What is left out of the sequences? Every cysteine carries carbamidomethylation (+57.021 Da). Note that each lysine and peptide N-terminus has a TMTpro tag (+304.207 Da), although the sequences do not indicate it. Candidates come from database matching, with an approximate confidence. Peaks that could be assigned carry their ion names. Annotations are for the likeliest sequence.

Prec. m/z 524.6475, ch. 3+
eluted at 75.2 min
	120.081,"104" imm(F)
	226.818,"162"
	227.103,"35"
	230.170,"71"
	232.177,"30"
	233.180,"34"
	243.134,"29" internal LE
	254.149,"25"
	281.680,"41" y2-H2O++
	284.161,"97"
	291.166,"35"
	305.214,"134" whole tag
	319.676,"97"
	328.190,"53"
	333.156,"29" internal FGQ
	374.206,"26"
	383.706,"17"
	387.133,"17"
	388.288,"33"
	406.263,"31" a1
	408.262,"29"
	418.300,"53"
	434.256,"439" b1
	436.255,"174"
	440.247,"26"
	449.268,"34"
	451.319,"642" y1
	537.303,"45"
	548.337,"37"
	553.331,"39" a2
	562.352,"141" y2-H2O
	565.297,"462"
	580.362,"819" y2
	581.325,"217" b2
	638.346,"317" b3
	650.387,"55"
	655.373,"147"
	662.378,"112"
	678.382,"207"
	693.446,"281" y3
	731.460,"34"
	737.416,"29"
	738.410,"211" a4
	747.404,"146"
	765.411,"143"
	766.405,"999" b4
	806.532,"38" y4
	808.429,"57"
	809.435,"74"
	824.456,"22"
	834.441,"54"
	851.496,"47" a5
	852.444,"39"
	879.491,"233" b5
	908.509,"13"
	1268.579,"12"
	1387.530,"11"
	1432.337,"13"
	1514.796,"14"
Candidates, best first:
1) EFGQLLEK - firm
Modifications: only the fixed ones | Molecular formula: C60[13C]14H120N12[15N]4O20 | Theoretical neutral mass: 1570.9216 Da | Explained intensity: 63% | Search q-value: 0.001 | Species: Bdellovibrio bacteriovorus | Measured neutral mass: 1570.921 Da

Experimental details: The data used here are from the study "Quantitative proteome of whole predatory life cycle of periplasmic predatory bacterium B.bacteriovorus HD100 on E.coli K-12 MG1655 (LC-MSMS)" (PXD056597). The specimen is from Bdellovibrio bacteriovorus HD100. Proteins were proteolysed with trypsin. Spectrometer: Orbitrap Fusion Lumos.